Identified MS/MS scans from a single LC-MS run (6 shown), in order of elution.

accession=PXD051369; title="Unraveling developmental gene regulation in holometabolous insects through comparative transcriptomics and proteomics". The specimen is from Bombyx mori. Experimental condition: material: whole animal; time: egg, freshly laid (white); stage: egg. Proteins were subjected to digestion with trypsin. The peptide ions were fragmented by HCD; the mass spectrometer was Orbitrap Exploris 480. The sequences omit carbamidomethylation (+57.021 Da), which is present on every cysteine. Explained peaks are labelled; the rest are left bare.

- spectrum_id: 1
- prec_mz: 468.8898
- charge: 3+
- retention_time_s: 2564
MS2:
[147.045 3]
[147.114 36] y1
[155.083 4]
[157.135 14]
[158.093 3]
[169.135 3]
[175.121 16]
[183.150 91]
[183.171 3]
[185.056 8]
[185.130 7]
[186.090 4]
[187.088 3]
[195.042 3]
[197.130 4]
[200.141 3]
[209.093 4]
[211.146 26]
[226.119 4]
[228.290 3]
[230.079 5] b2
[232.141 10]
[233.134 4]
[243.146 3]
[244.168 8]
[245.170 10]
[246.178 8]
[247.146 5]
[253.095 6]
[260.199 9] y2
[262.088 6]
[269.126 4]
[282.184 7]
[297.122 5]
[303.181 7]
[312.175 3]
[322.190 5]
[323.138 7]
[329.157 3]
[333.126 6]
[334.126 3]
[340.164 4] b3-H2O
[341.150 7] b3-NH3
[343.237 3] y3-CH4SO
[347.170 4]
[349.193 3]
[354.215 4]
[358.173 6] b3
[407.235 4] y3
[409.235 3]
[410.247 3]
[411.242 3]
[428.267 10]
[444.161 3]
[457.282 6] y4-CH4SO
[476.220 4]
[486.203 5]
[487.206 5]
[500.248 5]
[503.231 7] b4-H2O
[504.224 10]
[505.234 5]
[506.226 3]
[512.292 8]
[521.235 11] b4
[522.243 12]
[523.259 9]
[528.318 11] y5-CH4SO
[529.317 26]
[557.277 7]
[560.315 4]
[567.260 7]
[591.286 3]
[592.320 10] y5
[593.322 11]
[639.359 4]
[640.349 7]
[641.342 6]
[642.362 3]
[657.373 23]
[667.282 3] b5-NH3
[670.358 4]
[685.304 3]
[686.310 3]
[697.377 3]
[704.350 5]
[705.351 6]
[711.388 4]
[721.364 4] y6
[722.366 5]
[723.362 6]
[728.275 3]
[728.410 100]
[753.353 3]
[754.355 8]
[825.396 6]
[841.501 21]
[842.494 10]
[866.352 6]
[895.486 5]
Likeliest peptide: DNKYYEANM[Oxidation]IK (high, 90%)
Mods: oxidation on M9

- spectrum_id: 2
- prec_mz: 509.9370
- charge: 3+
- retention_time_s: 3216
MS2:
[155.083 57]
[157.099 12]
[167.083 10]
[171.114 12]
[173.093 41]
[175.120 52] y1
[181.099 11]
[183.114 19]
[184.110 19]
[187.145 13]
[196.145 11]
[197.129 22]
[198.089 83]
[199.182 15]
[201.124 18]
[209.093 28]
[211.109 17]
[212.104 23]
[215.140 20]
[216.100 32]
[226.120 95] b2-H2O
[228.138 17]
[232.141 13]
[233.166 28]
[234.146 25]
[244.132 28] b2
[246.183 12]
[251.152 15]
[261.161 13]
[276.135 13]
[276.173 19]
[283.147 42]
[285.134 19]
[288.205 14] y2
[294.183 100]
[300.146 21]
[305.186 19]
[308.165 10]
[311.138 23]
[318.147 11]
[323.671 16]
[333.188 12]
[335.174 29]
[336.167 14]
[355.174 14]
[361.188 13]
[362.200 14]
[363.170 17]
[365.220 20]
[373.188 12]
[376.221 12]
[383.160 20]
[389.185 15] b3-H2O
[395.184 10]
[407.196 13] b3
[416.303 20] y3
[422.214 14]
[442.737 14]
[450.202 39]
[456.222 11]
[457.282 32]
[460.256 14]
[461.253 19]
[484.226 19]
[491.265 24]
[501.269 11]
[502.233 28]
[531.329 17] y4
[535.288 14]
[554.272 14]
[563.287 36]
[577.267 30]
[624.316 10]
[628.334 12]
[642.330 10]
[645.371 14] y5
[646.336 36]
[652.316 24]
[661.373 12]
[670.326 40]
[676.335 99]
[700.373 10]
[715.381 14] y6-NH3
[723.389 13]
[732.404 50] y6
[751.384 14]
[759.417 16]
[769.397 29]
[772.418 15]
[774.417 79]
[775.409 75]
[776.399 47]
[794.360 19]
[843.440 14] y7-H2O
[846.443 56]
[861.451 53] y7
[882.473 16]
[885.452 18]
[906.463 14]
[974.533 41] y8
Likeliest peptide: DKYFLESNDKIR (very high, 99%)
Mods: none

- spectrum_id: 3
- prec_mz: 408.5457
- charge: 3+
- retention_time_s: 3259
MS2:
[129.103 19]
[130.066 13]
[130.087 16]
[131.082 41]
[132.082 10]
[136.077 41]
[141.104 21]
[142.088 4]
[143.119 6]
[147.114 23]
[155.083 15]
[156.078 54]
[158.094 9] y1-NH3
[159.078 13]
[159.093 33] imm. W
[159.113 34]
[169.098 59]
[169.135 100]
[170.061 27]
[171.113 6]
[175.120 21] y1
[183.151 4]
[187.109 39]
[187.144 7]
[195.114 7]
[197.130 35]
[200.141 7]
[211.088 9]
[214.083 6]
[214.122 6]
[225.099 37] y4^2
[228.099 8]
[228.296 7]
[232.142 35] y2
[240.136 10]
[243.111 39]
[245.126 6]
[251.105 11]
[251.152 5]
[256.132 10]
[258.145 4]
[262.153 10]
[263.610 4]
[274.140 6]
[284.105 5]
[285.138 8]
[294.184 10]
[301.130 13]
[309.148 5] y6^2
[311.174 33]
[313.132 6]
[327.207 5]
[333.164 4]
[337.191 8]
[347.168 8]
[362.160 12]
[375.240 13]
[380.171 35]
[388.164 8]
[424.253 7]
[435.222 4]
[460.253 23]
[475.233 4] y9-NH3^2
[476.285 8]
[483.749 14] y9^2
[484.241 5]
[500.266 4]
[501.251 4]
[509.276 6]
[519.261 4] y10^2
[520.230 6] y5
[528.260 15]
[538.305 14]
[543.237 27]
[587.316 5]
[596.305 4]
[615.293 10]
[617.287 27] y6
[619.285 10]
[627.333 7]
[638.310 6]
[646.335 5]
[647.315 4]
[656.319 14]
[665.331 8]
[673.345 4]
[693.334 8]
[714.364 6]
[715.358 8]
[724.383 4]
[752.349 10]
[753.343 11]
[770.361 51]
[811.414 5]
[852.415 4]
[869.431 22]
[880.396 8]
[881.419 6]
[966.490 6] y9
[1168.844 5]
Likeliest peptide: WAVLHPACGGR (high, 90%)
Mods: only the fixed ones

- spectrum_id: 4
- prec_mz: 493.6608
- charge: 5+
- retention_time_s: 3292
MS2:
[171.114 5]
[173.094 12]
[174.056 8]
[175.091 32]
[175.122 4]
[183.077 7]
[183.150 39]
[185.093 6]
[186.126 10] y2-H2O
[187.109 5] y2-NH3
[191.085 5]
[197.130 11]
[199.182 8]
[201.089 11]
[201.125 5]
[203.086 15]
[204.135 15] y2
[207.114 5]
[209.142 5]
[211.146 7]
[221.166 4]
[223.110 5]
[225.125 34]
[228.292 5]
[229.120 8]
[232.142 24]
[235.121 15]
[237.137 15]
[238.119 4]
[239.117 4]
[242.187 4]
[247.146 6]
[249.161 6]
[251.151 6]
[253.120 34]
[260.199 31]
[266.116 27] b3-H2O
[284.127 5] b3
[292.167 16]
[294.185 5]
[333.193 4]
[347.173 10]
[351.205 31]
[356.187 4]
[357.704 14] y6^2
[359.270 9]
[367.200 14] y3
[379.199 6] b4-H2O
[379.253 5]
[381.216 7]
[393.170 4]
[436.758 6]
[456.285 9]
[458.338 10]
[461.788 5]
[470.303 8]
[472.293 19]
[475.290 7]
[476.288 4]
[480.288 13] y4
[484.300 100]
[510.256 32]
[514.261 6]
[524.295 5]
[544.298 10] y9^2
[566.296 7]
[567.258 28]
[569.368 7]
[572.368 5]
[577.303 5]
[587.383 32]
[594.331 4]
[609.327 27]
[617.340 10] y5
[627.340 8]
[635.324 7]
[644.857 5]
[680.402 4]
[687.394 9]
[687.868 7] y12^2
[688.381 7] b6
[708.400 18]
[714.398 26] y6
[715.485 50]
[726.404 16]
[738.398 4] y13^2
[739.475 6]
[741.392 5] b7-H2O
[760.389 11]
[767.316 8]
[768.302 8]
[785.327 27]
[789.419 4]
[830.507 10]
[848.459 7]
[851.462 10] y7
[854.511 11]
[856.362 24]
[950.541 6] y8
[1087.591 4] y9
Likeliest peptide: EGPIYKAETTSTVHVHPHLYGK (high, 90%)
Mods: none

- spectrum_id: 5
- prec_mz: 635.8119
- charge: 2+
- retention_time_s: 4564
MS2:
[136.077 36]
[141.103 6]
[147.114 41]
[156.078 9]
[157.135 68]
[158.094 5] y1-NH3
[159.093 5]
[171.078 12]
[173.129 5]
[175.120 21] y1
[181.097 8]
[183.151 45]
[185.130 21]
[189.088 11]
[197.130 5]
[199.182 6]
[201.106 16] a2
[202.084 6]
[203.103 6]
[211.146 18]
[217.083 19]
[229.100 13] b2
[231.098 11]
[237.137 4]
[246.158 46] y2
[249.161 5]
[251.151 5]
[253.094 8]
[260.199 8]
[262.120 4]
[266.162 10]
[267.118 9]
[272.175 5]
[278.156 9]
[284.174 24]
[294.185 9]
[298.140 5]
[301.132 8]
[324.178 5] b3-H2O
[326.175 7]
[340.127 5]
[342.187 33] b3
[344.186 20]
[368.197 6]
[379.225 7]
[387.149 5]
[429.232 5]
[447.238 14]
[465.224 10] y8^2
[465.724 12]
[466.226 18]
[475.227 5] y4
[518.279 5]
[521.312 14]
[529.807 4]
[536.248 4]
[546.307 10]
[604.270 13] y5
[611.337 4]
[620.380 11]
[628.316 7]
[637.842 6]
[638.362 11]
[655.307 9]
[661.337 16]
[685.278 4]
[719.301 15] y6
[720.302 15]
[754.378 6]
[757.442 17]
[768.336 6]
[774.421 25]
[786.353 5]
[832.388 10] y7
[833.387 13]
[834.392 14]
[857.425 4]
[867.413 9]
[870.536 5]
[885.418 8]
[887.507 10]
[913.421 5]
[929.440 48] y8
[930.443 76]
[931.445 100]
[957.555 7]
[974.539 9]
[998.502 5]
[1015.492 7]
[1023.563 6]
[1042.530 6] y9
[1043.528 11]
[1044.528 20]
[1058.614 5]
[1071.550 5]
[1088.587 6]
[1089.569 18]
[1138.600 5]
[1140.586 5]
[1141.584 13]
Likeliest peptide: MPLPLDENDAR (very high, 99%)
Mods: none

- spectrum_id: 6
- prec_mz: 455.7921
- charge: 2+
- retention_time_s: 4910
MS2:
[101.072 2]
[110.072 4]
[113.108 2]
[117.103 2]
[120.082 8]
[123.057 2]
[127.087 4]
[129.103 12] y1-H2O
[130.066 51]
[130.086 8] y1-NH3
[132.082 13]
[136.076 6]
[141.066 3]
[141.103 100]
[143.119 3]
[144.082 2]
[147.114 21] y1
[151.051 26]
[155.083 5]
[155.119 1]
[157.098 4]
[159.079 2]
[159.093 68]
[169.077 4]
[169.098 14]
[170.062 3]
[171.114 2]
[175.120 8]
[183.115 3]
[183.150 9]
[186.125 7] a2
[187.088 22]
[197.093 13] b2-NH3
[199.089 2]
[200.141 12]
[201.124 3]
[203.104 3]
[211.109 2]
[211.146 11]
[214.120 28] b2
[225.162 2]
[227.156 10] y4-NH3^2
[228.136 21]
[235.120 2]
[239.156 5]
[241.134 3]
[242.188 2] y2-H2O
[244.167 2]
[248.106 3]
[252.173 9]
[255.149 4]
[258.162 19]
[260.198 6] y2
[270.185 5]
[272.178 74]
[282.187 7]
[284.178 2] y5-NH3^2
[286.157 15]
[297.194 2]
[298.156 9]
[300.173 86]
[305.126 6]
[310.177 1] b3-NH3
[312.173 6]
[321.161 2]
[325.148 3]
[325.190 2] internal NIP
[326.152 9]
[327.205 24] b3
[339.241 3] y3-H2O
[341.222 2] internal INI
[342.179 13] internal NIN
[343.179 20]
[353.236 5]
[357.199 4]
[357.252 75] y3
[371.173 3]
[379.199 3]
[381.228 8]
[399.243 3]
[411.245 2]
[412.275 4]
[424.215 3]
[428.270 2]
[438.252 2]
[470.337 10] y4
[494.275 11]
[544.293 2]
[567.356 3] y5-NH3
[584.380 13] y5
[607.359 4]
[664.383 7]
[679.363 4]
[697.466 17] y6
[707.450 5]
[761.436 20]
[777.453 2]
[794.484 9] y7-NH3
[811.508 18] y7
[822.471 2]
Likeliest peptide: VNINIPLK (very high, 99%)
Mods: none